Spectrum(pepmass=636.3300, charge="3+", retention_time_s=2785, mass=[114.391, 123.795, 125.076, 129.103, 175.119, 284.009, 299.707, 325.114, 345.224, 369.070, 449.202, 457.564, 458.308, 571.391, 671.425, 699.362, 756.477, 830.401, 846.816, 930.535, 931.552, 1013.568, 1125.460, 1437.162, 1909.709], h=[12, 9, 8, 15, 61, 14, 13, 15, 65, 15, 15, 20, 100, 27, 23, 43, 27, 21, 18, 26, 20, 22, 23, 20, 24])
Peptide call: KEDVNLMM[+15.9949]SSGQILGIR
Probability: 95%
Runners-up: -
Mods: oxidation on M8 | Formula: C79H139N23O27S2 | Theoretical neutral mass: 1905.9652 Da | Precursor error: +1.5 ppm | Intensity explained: 60% | Backbone bonds with an ion: 8 of 16 | Protein: Zinc finger and BTB domain-containing protein 14 (ZBTB14, O43829) | Protein positions: 102-118 | Taxon: Homo sapiens | Measured neutral mass: 1905.968 Da
Assigned peaks: y1 at 175.12; y3 at 345.22; y4 at 458.31; y5 at 571.39; b6 at 699.36; y7 at 756.48; b7 at 830.40; y9 at 930.54; y10-CH4SO at 1013.57

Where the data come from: Species: Homo sapiens. Digestion of the proteins employed trypsin. Ion dissociation was performed by HCD.